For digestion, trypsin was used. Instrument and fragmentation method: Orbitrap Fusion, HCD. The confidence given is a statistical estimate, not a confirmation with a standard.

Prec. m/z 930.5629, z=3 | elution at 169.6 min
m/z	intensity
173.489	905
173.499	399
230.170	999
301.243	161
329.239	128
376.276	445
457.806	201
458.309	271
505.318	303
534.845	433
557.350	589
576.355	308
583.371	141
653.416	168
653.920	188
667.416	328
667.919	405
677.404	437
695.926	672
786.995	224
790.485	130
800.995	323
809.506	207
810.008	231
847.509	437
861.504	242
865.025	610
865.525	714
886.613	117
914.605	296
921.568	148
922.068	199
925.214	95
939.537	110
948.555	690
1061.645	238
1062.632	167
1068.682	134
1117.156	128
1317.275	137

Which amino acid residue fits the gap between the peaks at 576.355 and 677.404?
The interval measures 101.049 and matches threonine (T), residue mass 101.048.

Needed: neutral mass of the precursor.
(m/z − 1.00728) × 3 = 2788.667 Da.

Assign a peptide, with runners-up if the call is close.
[TMT6plex]-VLDK[TMT6plex]PGPPAGPLQITGLTAEK[TMT6plex] - 99%

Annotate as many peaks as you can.
tag ion at 230.170 | b13++ 13C at 865.525 | y7 at 948.555 | b10++ at 695.926 | b13++ at 865.025 | b3 at 557.350 | y1 at 376.276 | y4 at 677.404 | y6 at 847.509 | b6++ at 534.845 | b9++ 13C at 667.919 | b9++ at 667.416 | b12++ at 800.995 | y3 at 576.355 | y2 at 505.318 | b4 at 914.605 | y15++ at 861.504 | y8 at 1061.645 | b4++ at 457.806 | b14++ 13C at 922.068 | a1 at 301.243 | b14++ at 921.568 | b7++ at 583.371 | b6 at 1068.682 | y5 at 790.485 | b1 at 329.239 | a4 at 886.613

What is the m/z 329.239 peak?
m/z: 329.239 | Ion: b1 | Description: the first residue (V), charge 1+

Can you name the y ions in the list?
y1, y2, y3, y4, y5, y6, y7, y8 and y15.

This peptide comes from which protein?
Titin (A0A480SN35), residues 20654 to 20674 (not unique: other genes encoding it, 18).

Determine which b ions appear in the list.
b1, b3, b4, b6, b7, b9, b10, b12, b13 and b14.